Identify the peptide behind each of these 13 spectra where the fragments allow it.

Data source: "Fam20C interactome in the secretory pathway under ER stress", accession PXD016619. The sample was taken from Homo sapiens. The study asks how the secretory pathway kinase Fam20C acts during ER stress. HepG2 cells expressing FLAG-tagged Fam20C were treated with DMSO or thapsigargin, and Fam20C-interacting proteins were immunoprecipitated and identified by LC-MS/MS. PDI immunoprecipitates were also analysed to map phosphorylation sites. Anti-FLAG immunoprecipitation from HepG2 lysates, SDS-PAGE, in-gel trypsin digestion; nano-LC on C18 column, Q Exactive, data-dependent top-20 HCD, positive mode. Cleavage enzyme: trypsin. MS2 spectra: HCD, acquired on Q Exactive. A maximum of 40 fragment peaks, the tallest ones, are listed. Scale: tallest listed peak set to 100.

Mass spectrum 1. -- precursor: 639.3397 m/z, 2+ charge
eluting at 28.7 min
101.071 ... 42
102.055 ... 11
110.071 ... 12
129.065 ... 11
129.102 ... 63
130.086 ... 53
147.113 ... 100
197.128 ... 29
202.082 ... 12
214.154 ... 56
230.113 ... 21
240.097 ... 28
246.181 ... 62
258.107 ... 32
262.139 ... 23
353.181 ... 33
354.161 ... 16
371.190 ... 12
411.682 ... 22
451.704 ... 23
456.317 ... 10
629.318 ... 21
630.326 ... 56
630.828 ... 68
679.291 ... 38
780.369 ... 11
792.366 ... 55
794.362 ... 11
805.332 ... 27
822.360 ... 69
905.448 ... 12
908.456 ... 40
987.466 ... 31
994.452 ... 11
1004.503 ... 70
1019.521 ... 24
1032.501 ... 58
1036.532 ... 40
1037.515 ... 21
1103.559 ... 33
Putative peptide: QLQAETEPIVK + a sodium ion in place of a proton (+21.982 Da) (site open)
Match probability: 90%
Neutral mass: 1276.665 Da
Peak assignments: a1 (101.071), immonium E (102.055), y1-H2O (129.102), y1-NH3 (130.086), y1 (147.113), a2 (214.154), y2 (246.181), b3-NH3 (353.181), y4 (456.317), prec-H2O^2 (630.326), prec-NH3^2 (630.828), a7 (794.362), b7-NH3 (805.332), b7 (822.360), a9 (1004.503), b9 (1032.501), y9 (1036.532)

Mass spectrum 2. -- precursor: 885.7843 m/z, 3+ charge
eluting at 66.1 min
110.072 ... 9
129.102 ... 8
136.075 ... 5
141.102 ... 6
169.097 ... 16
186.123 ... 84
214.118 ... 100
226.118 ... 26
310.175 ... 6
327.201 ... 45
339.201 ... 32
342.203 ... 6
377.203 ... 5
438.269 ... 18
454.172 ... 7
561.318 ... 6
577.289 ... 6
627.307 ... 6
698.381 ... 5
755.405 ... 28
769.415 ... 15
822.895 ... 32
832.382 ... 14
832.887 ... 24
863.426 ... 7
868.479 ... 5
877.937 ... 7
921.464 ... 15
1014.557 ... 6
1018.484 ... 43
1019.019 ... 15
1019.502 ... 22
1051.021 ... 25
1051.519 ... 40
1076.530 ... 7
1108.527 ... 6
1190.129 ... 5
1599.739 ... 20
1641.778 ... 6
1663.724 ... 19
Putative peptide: NVLLDPQLVPGGGASEM[Oxidation]AVAHALTEK with a sodium ion in place of a proton (+21.982 Da) (unlocalised)
Match probability: 25%
Close rivals: NVLLDPQLVP[Oxidation]GGGASEMAVAHALTEK and a sodium ion in place of a proton (+21.982 Da), position not fixed by the fragments, probability 15%
Same sequence; the site is what is uncertain.
Neutral mass: 2654.331 Da
Peak assignments (best match): immonium H (110.072), y1-H2O (129.102), a2 (186.123), b2 (214.118), internal PQ (226.118), b3-NH3 (310.175), b3 (327.201), internal PQL (339.201), y3 (377.203), internal PQLV (438.269), y5 (561.318), b5 (577.289), y6 (698.381), y7 (769.415), y8 (868.479), b9 (1014.557), y22-CH4SO^2 (1076.530), y22^2 (1108.527), y17 (1641.778)

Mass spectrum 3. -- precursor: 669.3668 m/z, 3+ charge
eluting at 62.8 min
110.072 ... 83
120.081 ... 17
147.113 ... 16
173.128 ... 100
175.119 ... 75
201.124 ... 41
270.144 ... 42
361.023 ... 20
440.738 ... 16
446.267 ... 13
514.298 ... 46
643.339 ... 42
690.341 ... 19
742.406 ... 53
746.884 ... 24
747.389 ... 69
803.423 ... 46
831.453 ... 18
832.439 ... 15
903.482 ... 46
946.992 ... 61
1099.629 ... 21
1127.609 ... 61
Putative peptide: no peptide assigned
Neutral mass: 2005.079 Da

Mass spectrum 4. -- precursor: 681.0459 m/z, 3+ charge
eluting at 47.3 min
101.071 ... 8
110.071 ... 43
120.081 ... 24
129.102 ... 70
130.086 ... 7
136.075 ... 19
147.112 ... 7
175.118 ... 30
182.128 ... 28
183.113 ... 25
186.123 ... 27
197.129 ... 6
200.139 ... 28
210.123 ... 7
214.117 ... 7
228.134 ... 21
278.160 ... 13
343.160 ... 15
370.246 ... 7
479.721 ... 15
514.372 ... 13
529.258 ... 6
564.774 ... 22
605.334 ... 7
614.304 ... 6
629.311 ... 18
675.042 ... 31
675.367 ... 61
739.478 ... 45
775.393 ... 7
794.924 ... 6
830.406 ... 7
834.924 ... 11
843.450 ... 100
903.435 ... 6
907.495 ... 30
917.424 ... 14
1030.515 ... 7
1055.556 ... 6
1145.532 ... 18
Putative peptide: QVKPYVEEGLHPQIIIR and a sodium ion in place of a proton (+21.982 Da), position not fixed by the fragments
Match probability: 40%
Neutral mass: 2040.116 Da
Peak assignments: a1 (101.071), immonium H (110.071), immonium Y (136.075), y1 (175.118), a2 (200.139), b2-H2O (210.123), b2 (228.134), y6^2 (370.246), y4 (514.372), y15^3 (605.334), prec-H2O^3 (675.042), prec-NH3^3 (675.367), y6 (739.478), y13^2 (794.924), y14^2 (843.450), y15^2 (907.495)

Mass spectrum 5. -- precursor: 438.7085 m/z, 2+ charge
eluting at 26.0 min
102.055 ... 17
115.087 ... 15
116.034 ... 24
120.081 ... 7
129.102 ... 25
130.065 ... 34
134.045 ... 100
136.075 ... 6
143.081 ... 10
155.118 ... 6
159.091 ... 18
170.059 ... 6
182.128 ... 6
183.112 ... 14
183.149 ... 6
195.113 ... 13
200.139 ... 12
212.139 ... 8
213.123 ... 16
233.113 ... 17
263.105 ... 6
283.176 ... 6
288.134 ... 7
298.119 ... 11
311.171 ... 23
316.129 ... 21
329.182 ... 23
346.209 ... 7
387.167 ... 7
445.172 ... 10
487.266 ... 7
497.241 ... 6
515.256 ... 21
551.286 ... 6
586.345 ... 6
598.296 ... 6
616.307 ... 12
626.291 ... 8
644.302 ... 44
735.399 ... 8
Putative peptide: KAEWEVD
Match probability: 98%
Mods: none | Cleavages seen: 5 of 6 | Neutral mass: 875.402 Da | Termini: one end was not made by the enzyme | Stretches of unproven order: K1-A2
Peak assignments: immonium E (102.055), y1-H2O (116.034), y1 (134.045), immonium W (159.091), b2-H2O (182.128), b2-NH3 (183.112), b2 (200.139), y2 (233.113), internal EW-CO (288.134), internal EW-H2O (298.119), b3-H2O (311.171), internal EW (316.129), b3 (329.182), internal AEW (387.167), internal EWE (445.172), a4 (487.266), b4 (515.256), a5 (616.307), b5-H2O (626.291), b5 (644.302)

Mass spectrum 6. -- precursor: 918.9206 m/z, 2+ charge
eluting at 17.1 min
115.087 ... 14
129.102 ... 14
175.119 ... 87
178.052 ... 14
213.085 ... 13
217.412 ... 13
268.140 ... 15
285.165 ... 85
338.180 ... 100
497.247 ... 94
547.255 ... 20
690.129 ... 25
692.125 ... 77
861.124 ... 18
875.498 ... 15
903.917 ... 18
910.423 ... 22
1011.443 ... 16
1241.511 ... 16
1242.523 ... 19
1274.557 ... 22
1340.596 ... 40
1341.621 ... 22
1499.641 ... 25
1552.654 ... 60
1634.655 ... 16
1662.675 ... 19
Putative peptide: GARPDVTESESGSPEYR
Match probability: 90%
Mods: none | Cleavages seen: 6 of 16 | Neutral mass: 1835.827 Da | Termini: one end was not made by the enzyme | Stretches of unproven order: G1-R3, P4-D5, T7-E8, S9-E15
Peak assignments: y1 (175.119), internal PD (213.085), b3-NH3 (268.140), b3 (285.165), y2 (338.180), b5 (497.247), y4-NH3 (547.255), prec-NH3^2 (910.423), y9 (1011.443), y11 (1241.511), y11 iso1 (1242.523), y12 (1340.596), b15 (1499.641), y14 (1552.654)

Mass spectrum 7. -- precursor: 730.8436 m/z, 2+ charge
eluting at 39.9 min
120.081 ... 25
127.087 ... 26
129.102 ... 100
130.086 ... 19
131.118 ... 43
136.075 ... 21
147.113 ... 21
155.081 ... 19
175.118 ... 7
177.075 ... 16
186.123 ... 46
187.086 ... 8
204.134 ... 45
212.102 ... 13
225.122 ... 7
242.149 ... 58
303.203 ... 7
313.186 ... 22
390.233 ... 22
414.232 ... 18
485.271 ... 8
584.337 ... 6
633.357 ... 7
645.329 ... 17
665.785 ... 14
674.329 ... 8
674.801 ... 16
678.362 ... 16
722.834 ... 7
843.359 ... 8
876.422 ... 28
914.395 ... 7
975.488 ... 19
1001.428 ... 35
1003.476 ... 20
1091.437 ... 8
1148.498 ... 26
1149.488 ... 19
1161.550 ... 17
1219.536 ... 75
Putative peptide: LQAFSAAIESC[Carbamidomethyl]NK and a sodium ion in place of a proton (+21.982 Da), position not fixed by the fragments
Match probability: 90%
Neutral mass: 1459.673 Da
Peak assignments: immonium F (120.081), y1-H2O (129.102), y1-NH3 (130.086), y1 (147.113), b2-NH3 (225.122), b2 (242.149), b3 (313.186), y12-NH3^2 (665.785), y7 (843.359), y8 (914.395), y9 (1001.428), y10 (1148.498), y11 (1219.536)

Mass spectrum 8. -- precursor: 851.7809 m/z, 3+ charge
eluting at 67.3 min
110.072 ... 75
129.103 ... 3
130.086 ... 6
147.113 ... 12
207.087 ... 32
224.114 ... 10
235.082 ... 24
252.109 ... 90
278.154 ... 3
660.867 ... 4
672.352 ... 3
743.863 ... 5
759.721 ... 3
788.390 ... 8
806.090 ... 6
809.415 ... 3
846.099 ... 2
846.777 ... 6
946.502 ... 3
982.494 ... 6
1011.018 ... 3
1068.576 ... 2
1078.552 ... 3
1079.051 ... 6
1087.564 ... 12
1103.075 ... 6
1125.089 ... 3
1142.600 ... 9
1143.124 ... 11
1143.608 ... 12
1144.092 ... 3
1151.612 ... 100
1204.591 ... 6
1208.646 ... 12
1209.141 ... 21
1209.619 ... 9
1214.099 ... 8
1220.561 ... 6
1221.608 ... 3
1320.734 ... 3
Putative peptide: HNPAIEALLHDLSSQRITSVAMK plus a sodium ion in place of a proton (+21.982 Da), site not determined
Match probability: 40%
Neutral mass: 2552.321 Da
Peak assignments: immonium H (110.072), y1-H2O (129.103), y1-NH3 (130.086), y1 (147.113), a2 (224.114), b2-NH3 (235.082), b2 (252.109), y2 (278.154), y12^2 (660.867), y22^3 (806.090), prec-NH3^3 (846.099), y17^2 (946.502), y18^2 (1011.018), b20^2 (1103.075), y21-H2O^2 (1142.600), y21^2 (1151.612), y22^2 (1208.646), y22^2 iso1 (1209.141), y12 (1320.734)

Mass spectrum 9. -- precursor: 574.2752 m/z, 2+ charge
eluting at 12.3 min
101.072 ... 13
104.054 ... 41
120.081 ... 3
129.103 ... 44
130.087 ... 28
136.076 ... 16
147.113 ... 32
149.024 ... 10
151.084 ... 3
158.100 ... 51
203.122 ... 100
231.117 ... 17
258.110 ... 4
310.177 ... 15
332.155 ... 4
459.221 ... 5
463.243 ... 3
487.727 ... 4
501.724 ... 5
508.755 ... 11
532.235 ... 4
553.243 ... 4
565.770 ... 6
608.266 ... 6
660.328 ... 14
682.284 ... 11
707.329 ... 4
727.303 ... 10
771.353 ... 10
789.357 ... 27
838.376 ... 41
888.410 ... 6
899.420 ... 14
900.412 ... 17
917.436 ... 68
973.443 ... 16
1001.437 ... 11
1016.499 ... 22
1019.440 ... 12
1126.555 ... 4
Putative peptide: MVQEAEKYK, carrying a sodium ion in place of a proton (+21.982 Da) at an undetermined site
Match probability: 90%
Neutral mass: 1146.536 Da
Peak assignments: immonium Q (101.072), immonium M (104.054), y1-H2O (129.103), y1-NH3 (130.087), immonium Y (136.076), y1 (147.113), a2 (203.122), b2 (231.117), internal QE (258.110), y2 (310.177), y7^2 (459.221), y8^2 (508.755), y5 (660.328), b7 (838.376), y7-H2O (899.420), y7-NH3 (900.412), y7 (917.436), a8 (973.443), b8 (1001.437), y8 (1016.499)

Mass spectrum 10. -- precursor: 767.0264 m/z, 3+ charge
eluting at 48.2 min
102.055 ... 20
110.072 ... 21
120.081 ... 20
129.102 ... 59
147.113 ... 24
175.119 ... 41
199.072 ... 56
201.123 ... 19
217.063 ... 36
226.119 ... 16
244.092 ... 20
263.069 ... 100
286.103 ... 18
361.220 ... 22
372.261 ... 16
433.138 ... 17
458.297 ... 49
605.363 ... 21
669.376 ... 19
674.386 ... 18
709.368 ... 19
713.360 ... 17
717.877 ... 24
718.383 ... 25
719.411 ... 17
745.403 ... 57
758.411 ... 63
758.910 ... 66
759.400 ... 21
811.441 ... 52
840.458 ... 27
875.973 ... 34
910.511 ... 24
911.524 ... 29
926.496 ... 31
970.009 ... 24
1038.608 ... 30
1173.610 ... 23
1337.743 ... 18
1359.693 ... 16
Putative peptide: M[Oxidation]DSTANEVEAVKVHS[Phospho]FPTLK
Match probability: 98%
Mods: oxidation on M1 and phosphorylation on S15 | Cleavages seen: 4 of 19 | Neutral mass: 2298.057 Da | Stretches of unproven order: M1-D2, S3-S15, P17-L19
Peak assignments: immonium E (102.055), immonium H (110.072), immonium F (120.081), y1-H2O (129.102), y1 (147.113), b2-CH4SO (199.072), internal NE (244.092), b2 (263.069), b3-CH4SO (286.103), b4-H2O (433.138), y4 (458.297), y5 (605.363), y12-H3PO4^2 (669.376), y6-H3PO4 (674.386), y12-H2O^2 (709.368), y13-NH3^2 (759.400), y7-H3PO4 (811.441), y15-H3PO4^2 (840.458), y16-H3PO4^2 (875.973), y8-H3PO4 (910.511), y17-H3PO4^2 (926.496), y18-H3PO4^2 (970.009), y9-H3PO4 (1038.608), y12-H3PO4 (1337.743)

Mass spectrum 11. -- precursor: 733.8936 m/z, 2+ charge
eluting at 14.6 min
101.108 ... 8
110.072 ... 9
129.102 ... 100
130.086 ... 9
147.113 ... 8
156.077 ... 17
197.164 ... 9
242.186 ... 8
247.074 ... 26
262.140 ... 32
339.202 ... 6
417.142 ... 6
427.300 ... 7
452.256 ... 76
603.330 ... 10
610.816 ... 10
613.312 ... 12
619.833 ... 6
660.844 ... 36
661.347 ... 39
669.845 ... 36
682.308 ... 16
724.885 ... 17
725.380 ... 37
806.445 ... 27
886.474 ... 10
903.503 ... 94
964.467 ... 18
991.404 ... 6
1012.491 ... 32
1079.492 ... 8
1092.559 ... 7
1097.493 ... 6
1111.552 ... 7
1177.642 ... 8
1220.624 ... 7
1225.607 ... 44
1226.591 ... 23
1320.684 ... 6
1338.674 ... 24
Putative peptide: KLNVTEQEKIDK, carrying a sodium ion in place of a proton (+21.982 Da) at an undetermined site
Match probability: 90%
Neutral mass: 1465.773 Da
Peak assignments: a1 (101.108), y1-H2O (129.102), y1-NH3 (130.086), y1 (147.113), b2 (242.186), y2 (262.140), b3-NH3 (339.202), b10^2 (603.330), y10^2 (613.312), b11^2 (660.844), y11-NH3^2 (661.347), y11^2 (669.845), prec-H2O^2 (724.885), prec-NH3^2 (725.380), b8 (964.467), y8 (1012.491), b9 (1092.559), y9 (1111.552), y10 (1225.607), b11 (1320.684), y11 (1338.674)

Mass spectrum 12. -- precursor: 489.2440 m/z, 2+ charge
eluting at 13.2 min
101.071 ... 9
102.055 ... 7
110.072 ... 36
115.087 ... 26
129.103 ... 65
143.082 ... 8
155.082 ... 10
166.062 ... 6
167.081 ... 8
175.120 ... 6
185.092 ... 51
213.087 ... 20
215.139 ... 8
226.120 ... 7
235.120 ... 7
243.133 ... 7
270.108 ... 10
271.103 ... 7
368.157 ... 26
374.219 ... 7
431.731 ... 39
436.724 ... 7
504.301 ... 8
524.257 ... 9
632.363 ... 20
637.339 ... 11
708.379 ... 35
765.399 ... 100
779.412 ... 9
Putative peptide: DPGALRPHD
Match probability: 99%
Mods: none | Cleavages seen: 7 of 8 | Neutral mass: 976.473 Da | Termini: one end was not made by the enzyme | Stretches of unproven order: H8-D9
Peak assignments: immonium H (110.072), internal PG (155.082), a2 (185.092), b2 (213.087), internal PGA (226.120), internal PH (235.120), b3 (270.108), y2 (271.103), y3 (368.157), y8^2 (431.731), internal LRPH (504.301), y4 (524.257), y5 (637.339), y6 (708.379), y7 (765.399)

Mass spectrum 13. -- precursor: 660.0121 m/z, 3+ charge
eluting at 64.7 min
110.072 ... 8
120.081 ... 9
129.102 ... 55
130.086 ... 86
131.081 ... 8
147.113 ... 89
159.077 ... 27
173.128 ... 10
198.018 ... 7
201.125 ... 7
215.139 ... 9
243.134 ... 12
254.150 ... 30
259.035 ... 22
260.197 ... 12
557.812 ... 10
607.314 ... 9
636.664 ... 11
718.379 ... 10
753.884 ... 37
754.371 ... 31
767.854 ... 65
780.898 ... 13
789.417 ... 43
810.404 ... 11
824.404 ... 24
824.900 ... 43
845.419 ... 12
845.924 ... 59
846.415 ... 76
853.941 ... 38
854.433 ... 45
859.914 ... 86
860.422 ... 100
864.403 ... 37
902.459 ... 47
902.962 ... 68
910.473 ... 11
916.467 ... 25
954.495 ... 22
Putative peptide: ASLEAAIADAEQRGELAIK plus a sodium ion in place of a proton (+21.982 Da), site not determined
Match probability: 90%
Neutral mass: 1977.014 Da
Peak assignments: y1-H2O (129.102), y1-NH3 (130.086), a2 (131.081), y1 (147.113), b2 (159.077), internal SL-CO (173.128), internal SL (201.125), internal LE-CO (215.139), internal LE (243.134), b3-H2O (254.150), y2 (260.197), y10^2 (557.812), y13^2 (718.379), y14^2 (753.884), b15^2 (767.854), y15-NH3^2 (780.898), y15^2 (789.417), b16^2 (824.404), b16^2 iso1 (824.900), y16-NH3^2 (845.419), y16^2 (853.941), b17^2 (859.914), b17^2 iso1 (860.422), b9 (864.403), y17^2 (910.473), b18^2 (916.467)